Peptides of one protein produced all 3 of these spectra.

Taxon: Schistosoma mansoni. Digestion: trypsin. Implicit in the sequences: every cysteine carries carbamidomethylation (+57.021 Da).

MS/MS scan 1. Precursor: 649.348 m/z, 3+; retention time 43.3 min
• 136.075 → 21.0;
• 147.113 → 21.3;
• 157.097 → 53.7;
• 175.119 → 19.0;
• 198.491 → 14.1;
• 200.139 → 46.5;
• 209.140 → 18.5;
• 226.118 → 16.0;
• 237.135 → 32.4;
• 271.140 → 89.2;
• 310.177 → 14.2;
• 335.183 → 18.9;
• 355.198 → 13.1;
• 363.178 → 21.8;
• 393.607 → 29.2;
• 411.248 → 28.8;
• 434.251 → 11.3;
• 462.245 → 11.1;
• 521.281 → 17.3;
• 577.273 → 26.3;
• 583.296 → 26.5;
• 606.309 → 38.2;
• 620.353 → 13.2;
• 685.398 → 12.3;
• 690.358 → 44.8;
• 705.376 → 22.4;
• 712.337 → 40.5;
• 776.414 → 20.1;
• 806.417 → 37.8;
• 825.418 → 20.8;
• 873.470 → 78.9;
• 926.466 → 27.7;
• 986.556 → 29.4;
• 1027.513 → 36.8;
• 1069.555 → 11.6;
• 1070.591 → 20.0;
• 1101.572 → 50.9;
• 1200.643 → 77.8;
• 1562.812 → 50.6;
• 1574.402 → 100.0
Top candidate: GVNLPGAHVDLPAVSEKDK 0.99
Identified fragments: b3+ (271.140), y8+ (873.470), y11+ (1200.643), b2+ (157.097), y10+ (1101.572), y15+ (1562.812), y5+ (606.309), y9+ (986.556), internal-PGAHVD (577.273), y6+ (705.376), internal-PGAH (363.178), y1+ (147.113), y7+ (776.414), internal-PGA (226.118), internal-PAVS (355.198), internal-PGAHV (462.245)
Probable second peptide in the scan: HVIGNVGEITTIEGDHVR [z=3] - y1+ (175.119), b2+ (237.135), y3+ (411.248), b5+ (521.281), y5+ (583.296), b6+ (620.353), y6+ (712.337), b8+ (806.417), y7+ (825.418), y8+ (926.466), y9+ (1027.513)

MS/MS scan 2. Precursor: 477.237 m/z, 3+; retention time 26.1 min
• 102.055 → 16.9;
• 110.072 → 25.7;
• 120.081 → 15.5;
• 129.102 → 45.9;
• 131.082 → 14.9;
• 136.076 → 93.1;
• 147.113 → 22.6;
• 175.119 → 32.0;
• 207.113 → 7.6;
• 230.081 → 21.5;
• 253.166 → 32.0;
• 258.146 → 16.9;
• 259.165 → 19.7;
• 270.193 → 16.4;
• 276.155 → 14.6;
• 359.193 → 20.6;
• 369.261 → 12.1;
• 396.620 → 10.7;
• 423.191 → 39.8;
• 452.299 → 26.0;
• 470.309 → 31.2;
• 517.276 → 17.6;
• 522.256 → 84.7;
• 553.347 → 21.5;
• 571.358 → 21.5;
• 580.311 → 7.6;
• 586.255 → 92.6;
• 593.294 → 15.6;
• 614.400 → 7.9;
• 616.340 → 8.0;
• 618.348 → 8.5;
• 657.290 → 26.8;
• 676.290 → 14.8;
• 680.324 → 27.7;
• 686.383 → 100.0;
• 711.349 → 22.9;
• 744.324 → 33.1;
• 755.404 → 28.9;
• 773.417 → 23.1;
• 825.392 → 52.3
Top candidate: IRVTTDSAYM[Oxidation]EK 0.99
Identified fragments: b6+ (686.383), immonium Y (136.076), y4+ (586.255), y4-CH4SO+ (522.256), y1-H2O+ (129.102), y3+ (423.191), y6+ (744.324), b2-NH3+ (253.166), b4+ (470.309), b7-H2O+ (755.404), y6-CH4SO+ (680.324), y5+ (657.290), b4-H2O+ (452.299), b7+ (773.417), y1+ (147.113), b5-H2O+ (553.347), b5+ (571.358), y3-CH4SO+ (359.193), y2-H2O+ (258.146), immonium E (102.055), b2+ (270.193), y5-CH4SO+ (593.294), y2+ (276.155), b3+ (369.261)

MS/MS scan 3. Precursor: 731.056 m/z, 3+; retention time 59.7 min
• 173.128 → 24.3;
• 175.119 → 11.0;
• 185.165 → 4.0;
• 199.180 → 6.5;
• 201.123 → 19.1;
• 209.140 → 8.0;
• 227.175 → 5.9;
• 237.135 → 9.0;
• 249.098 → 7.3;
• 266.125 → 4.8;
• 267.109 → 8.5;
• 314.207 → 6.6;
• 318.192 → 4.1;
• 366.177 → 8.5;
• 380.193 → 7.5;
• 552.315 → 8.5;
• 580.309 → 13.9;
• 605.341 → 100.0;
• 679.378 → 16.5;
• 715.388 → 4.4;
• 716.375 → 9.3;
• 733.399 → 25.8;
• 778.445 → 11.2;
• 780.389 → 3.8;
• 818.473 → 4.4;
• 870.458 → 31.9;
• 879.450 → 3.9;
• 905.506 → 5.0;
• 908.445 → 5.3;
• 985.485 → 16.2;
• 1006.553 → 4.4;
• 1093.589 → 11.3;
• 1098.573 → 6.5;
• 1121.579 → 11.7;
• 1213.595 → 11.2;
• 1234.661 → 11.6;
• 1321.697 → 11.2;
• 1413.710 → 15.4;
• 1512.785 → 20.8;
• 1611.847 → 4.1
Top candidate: SLLEHVVSLDIDHQPAYVR 0.99
Identified fragments: y5+ (605.341), y7+ (870.458), y6+ (733.399), a2+ (173.128), y13+ (1512.785), b2+ (201.123), b6+ (679.378), y8+ (985.485), y12+ (1413.710), b5+ (580.309), b10+ (1093.589), b7+ (778.445), y10+ (1213.595), b12+ (1321.697), y1+ (175.119), y6-NH3+ (716.375), internal-HV (237.135), internal-EH (267.109), internal-EHV (366.177), a5+ (552.315), internal-HV-CO (209.140), internal-LEH (380.193), internal-EH-H2O (249.098), b3+ (314.207), y9+ (1098.573), internal-LL-CO (199.180), internal-LL (227.175), internal-HQ (266.125), y14+ (1611.847)

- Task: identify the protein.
  Pyruvate kinase (A0A3Q0KH21).

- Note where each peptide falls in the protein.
  SLLEHVVSLDIDHQPAYVR (40-58), IRVTTDSAYMEK (152-163), GVNLPGAHVDLPAVSEKDK (220-238).

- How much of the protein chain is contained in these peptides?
  They account for 50 of the protein's 561 residues (9%).